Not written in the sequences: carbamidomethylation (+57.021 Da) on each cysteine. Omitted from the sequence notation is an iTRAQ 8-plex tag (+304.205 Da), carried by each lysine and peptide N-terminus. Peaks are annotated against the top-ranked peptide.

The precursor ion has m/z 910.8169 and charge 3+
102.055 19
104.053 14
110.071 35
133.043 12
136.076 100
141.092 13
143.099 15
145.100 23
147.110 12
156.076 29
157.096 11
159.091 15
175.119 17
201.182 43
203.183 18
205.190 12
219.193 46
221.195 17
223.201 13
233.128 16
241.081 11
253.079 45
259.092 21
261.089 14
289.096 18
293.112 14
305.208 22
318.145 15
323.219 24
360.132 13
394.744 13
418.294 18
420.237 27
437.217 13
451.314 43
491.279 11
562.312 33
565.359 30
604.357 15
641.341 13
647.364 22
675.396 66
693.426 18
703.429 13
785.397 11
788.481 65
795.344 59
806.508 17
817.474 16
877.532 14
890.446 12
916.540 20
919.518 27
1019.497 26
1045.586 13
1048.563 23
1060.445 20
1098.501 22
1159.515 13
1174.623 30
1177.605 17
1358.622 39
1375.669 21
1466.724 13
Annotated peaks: immonium E 102.055 | immonium C(cam) 133.043 | immonium Y 136.076 | int(CQA) 360.132 | b1 418.294 | y1 451.314 | y2 565.359 | b3 604.357 | y3 693.426 | b4 703.429 | y4 806.508 | b6 817.474 | y5 877.532 | b7 916.540 | b8 1045.586 | b9 1174.623 | b11 1466.724
Suggested sequence: LGEVGGVEEYEVCQALQNK, probability 99%
Mods: only the fixed ones
Calculated mass: 2729.4156 Da
Precursor mass error: +4.9 ppm
Bond coverage: 13 of 18
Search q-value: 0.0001
Protein match: ATP citrate synthase (C7M84_016871, A0A3R7PAD7)
Position in protein: 609-627
Cleavage: one end was not made by the enzyme

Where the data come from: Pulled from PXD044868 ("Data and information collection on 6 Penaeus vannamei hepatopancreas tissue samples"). The specimen is from Penaeus vannamei. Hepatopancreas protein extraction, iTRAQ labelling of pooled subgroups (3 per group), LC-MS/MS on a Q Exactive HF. The sample: material: hepatopancreas; treatment: white spot syndrome virus infection; time: 12 h post infection. Digested with trypsin. The peptides were measured on Q Exactive HF.